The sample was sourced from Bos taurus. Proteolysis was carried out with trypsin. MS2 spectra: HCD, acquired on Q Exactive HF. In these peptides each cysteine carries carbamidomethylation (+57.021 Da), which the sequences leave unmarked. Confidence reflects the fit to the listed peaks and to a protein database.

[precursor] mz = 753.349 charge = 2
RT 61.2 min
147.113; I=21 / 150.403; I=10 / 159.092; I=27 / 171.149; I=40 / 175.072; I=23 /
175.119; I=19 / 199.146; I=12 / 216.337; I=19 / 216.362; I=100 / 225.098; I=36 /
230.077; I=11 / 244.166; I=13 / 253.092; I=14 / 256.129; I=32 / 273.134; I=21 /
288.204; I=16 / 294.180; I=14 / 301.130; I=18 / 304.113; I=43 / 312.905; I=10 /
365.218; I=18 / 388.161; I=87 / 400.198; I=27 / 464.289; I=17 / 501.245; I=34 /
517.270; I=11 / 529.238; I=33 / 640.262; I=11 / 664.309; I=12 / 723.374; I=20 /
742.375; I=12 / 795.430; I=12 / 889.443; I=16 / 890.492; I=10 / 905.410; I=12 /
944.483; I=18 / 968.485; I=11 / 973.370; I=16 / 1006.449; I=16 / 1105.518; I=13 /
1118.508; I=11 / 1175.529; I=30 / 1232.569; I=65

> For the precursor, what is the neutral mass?
That works out to 1504.683 Da: (m/z − 1.00728) × 2.

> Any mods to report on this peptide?
No, there is none to report.

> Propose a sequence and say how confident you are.
SSVGGGGDFYDVAFK
Conf.: 0.99

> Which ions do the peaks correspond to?
147.113: y(1) | 294.180: y(2) | 365.218: y(3) | 464.289: y(4) | 742.375: y(6) | 889.443: y(7) | 1118.508: y(10) | 1175.529: y(11) | 1232.569: y(12) | 175.072: b(2) | 256.129: b(3)-H2O | 230.077: internal-GGD

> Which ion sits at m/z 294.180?
For m/z 294.180, the assignment is y(2): the last 2 residues (FK), charge 1+.